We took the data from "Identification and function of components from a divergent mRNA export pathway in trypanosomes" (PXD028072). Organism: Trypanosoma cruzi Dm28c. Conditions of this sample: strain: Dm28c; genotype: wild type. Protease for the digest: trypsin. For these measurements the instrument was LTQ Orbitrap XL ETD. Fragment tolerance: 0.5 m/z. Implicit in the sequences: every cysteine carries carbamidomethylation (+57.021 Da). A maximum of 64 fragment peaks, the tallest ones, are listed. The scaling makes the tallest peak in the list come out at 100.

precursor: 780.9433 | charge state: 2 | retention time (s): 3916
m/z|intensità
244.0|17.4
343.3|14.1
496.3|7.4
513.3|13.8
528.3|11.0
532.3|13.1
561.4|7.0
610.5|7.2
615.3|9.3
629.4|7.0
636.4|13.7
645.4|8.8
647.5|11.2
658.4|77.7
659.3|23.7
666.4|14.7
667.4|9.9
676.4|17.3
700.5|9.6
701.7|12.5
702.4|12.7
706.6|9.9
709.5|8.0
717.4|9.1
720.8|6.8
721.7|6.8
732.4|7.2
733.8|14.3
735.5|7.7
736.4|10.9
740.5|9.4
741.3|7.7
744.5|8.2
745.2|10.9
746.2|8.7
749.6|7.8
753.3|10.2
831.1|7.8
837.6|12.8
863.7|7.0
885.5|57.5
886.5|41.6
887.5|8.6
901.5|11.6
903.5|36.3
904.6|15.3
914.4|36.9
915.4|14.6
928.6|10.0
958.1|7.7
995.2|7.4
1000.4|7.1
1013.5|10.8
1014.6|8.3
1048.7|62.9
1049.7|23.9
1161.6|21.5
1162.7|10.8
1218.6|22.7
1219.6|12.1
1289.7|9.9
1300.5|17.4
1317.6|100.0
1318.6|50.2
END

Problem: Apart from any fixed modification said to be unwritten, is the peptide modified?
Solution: No, there is none to report.

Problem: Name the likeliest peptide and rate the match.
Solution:
- SAIQLYNLPFAVPK (0.99)

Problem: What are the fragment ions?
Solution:
y2 or a3: 244.0
y3: 343.3
b5-NH3: 496.3
b5: 513.3
y5: 561.4
y11++: 645.4
y6: 658.4
b6: 676.4
y8: 885.5
y8 isotope: 886.5
b8: 903.5
b8 isotope: 904.6
b9: 1000.4
y9: 1048.7
y9 isotope: 1049.7
y10: 1161.6
y10 isotope: 1162.7
b11: 1218.6
b11 isotope: 1219.6
y11: 1289.7
b12: 1317.6
b12 isotope: 1318.6

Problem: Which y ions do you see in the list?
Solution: y3, y5, y6, y8, y9, y10 and y11.

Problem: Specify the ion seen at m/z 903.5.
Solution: m/z 903.5 is identified as b8, representing the first 8 residues (SAIQLYNL), charge 1+.